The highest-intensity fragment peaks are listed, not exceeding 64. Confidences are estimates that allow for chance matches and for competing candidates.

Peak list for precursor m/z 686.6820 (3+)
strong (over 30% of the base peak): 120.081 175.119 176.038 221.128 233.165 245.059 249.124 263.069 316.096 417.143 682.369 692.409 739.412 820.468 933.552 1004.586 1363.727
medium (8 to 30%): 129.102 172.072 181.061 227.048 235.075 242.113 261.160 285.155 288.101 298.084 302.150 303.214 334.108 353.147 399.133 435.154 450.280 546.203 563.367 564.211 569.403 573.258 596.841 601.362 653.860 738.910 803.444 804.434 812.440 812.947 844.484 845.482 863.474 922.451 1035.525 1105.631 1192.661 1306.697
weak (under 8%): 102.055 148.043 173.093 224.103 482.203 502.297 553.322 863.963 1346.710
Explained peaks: 175.119 y(1) +R; 303.214 y(2) +K; 450.280 y(3) +F; 563.367 y(4) +L; 692.409 y(5) +E; 820.468 y(6) +Q; 933.552 y(7) +I; 1004.586 y(8) +A; 1105.631 y(9) +T; 553.322 y(9)^2+; 1192.661 y(10) +S; 596.841 y(10)^2+; 1306.697 y(11) +N; 653.860 y(11)^2+; 1363.727 y(12) +G; 682.369 y(12)^2+; 738.910 y(13)^2+ +I; 812.440 y(14)^2+ +F; 176.038 b(1) +[+27.9949]-M[+15.9949]; 263.069 b(2) +S; 334.108 b(3) +A; 435.154 b(4) +T; 803.444 y(6)-NH3; 1346.710 y(12)-NH3; 245.059 b(2)-H2O; 316.096 b(3)-H2O; 417.143 b(4)-H2O; 564.211 b(5)-H2O; 148.043 a(1); 235.075 a(2); 172.072 internal-GN; 173.093 internal-AT; 221.128 internal-TF-CO; 233.165 internal-FI-CO; 249.124 internal-TF; 261.160 internal-FI; 285.155 internal-IGN; 102.055 imm(E); 120.081 imm(F); 739.412 y(13)^2+ isotope; 812.947 y(14)^2+ isotope
ID: [+27.9949]-M[+15.9949]SATFIGNSTAIQELFKR
Reliability: 0.90
Modified residues: formylation on the N-terminus and oxidation on M1 | Chemical formula: C90H144N24O29S | Error: -0.5 ppm | Share of listed intensity explained: 82% | Backbone bonds with an ion: 17 of 17 | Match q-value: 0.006 | Neutral mass: 2057.024 Da | Order taken from the database: none

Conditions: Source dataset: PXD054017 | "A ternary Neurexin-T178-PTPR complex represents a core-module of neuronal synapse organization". The study's record names Mus musculus and Rattus norvegicus. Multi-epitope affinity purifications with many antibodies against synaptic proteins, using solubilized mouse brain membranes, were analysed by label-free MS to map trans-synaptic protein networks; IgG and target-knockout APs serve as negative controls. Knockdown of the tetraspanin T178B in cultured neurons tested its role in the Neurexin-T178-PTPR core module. The peptides result from digestion with trypsin.